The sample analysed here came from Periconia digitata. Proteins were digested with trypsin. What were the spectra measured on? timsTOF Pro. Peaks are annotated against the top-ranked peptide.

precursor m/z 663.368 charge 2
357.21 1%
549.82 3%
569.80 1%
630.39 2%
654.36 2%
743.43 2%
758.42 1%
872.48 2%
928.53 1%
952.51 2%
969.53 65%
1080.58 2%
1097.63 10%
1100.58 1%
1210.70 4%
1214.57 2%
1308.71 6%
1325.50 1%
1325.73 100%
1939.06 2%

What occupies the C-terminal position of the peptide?
Arginine (R)

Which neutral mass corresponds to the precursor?
(m/z − 1.00728) × 2 = 1324.721 Da.

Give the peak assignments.
743.43	y(6)
872.48	y(7) +E
969.53	y(8) +P
1097.63	y(9) +K
1210.70	y(10) +L
357.21	b(3) +DLK
952.51	y(8)-NH3
654.36	p-H2O 2+

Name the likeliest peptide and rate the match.
DLKPENLLLDR [95%]

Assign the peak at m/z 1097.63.
m/z 1097.63 is due to y(9), that is, the last 9 residues (KPENLLLDR), charge 1+.

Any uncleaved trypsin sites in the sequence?
No missed sites.

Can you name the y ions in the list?
y6, y7, y8, y9 and y10.